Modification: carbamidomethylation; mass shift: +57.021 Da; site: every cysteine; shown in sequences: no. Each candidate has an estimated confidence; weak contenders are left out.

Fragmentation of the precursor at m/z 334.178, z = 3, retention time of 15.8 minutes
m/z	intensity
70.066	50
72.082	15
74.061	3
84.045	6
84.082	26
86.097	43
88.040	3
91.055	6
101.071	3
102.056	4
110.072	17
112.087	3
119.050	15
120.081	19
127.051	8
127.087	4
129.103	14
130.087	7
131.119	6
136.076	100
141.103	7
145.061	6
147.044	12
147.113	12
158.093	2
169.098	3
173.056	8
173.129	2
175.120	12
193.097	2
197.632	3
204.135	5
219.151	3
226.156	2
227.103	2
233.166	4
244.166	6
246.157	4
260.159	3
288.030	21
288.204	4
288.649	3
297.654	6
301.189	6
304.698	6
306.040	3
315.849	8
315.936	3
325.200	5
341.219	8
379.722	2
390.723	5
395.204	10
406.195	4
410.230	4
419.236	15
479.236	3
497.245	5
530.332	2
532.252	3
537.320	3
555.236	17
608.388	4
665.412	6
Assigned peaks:
y1: 147.11
y1++: 74.06
y2: 204.14
y3: 301.19
b2: 169.10
y1-H2O: 129.10
y1-NH3: 130.09
a2: 141.10
imm. P: 70.07
imm. E-H2O: 84.05
imm. K-NH3: 84.08
imm. E: 102.06
imm. H: 110.07
Ranking:
1. APPEAPHPGK	45%
Precursor neutral mass: 999.512 Da

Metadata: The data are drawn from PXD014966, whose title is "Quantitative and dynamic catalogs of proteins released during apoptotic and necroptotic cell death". Source species: Homo sapiens. The sample: time: 7 h; method: label-free. The peptides result from digestion with trypsin. Fragmentation method: HCD.